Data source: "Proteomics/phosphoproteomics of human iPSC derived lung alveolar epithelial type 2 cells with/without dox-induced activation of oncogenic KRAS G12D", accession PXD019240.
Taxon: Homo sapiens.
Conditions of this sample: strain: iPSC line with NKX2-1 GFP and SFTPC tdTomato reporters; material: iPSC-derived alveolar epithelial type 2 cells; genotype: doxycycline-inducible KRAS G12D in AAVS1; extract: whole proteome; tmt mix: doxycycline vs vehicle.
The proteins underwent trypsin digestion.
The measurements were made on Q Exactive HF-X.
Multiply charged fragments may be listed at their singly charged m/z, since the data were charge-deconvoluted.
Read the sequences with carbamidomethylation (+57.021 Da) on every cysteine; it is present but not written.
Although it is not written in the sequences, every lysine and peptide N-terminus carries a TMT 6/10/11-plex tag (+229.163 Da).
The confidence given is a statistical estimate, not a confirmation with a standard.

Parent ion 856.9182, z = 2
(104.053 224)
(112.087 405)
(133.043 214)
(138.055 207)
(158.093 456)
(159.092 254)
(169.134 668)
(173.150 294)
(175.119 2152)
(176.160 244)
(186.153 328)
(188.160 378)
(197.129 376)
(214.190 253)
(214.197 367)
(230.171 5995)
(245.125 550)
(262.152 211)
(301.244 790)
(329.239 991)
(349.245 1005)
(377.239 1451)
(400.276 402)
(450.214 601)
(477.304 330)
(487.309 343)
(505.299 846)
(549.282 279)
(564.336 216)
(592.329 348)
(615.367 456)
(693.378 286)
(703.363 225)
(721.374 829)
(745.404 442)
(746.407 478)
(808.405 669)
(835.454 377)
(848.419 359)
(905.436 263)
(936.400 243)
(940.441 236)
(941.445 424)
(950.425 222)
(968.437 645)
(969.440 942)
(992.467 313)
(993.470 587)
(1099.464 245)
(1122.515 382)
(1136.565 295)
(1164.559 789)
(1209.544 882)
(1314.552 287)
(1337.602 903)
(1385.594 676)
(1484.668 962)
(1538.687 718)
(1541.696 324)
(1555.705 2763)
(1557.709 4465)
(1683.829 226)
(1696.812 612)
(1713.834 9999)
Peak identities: 175.12 is y1+ | 262.15 is y2+ | 450.21 is y4+ | 549.28 is y5+ | 745.40 is y7+ | 905.44 is y8+ | 992.47 is y9+ | 377.24 is b1+ | 505.30 is b2+ | 592.33 is b3+ | 721.37 is b4+ | 808.41 is b5+ | 968.44 is b6+ | 1164.56 is b8+ | 158.09 is y1-NH3+ | 245.13 is y2-NH3+ | 703.36 is b4-H2O+ | 950.43 is b6-H2O+ | 349.25 is a1+ | 477.30 is a2+ | 564.34 is a3+ | 693.38 is a4+ | 940.44 is a6+ | 1136.57 is a8+ | 104.05 is immonium M | 112.09 is immonium R-NH3 | 133.04 is immonium C(cam) | 230.17 is cleaved tag
Peptide: FQSESCPVVGMSR
How sure: 99%
Close rivals: none in contention
Molecular formula: C69[13C]4H118N19[15N]O23S2 | Calculated monoisotopic mass: 1711.8225 Da | Cleavages seen: 10 of 12 | From protein: Kinesin-like protein KIF1A (KIF1A, Q12756) | Residues whose order the peaks leave open: P7-V8, G10-M11